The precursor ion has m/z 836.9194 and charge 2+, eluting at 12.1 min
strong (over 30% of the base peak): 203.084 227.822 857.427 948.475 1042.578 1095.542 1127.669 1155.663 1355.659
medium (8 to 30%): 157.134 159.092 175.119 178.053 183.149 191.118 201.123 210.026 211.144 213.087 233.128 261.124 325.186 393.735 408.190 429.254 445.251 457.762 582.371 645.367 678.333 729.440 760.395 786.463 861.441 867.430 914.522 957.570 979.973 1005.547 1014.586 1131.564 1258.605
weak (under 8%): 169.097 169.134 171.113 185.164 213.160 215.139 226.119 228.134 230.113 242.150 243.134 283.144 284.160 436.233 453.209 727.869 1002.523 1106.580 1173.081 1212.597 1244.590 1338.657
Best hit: FAPLNSWPDNVGLDK
Confidence in the match: 0.90
PTMs: none; Error: -0.9 ppm; Bond coverage: 5 of 14; Precursor neutral mass: 1671.824 Da
Peaks accounted for: 159.092 immonium W, 191.118 a2, 429.254 b4, 645.367 y6, 727.869 y13++, 760.395 y7, 857.427 y8, 1244.590 y11

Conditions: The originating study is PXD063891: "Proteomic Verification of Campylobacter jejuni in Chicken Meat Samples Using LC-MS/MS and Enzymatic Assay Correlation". Experimental condition: material: bacterial colonies isolated from retail chicken meat; medium: selective agar, microaerobic, 37 °C; extract: whole-cell lysate, in-gel trypsin digest. Proteolytic enzyme: trypsin. What were the spectra measured on? Orbitrap Exploris 240.